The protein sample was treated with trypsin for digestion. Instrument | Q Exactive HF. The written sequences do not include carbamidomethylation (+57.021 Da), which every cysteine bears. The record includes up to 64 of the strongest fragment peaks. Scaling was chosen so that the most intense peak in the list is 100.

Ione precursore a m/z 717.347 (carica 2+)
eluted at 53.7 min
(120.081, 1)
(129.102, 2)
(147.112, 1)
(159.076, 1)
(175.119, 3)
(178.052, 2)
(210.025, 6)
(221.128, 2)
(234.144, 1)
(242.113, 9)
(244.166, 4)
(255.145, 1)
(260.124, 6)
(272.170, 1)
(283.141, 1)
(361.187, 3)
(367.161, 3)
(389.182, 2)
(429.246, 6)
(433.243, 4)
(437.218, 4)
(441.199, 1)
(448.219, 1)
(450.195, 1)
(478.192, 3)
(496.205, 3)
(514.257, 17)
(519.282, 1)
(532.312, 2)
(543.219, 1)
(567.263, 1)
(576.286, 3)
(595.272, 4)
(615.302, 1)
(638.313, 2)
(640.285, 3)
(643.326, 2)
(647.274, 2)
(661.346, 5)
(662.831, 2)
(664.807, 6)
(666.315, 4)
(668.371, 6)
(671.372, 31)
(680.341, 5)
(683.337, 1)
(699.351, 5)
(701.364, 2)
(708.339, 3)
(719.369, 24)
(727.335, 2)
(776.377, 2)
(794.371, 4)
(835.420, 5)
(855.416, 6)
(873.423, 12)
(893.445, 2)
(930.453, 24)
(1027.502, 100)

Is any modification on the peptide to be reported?
The answer is no.

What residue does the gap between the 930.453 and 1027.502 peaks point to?
A residue mass of 97.053, that of proline (P), matches the observed gap of 97.049.

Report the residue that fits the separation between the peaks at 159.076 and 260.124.
The gap comes to 101.048. The residue that fits is threonine (T), residue mass 101.048.

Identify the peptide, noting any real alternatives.
SATFPGPDEVAQSK
P(correct): 99%

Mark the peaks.
147.112 -> y1+; 234.144 -> y2+; 433.243 -> y4+; 532.312 -> y5+; 661.346 -> y6+; 776.377 -> y7+; 873.423 -> y8+; 437.218 -> y8++; 930.453 -> y9+; 1027.502 -> y10+; 514.257 -> y10++; 638.313 -> y12++; 159.076 -> b2+; 260.124 -> b3+; 129.102 -> y1-H2O+; 855.416 -> y8-H2O+; 242.113 -> b3-H2O+; 389.182 -> b4-H2O+; 708.339 -> parent-H2O++; 367.161 -> int(PGPD); 441.199 -> int(PDEV); 496.205 -> int(PGPDE); 595.272 -> int(PGPDEV); 120.081 -> immonium F

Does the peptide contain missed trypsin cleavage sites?
The peptide contains none.

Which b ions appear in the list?
b2 and b3.

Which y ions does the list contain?
y1, y2, y4, y5, y6, y7, y8, y9, y10 and y12.

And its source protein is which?
Uncharacterized protein (CHLRE_17g708350v5, A8IR86), residues 296 to 309.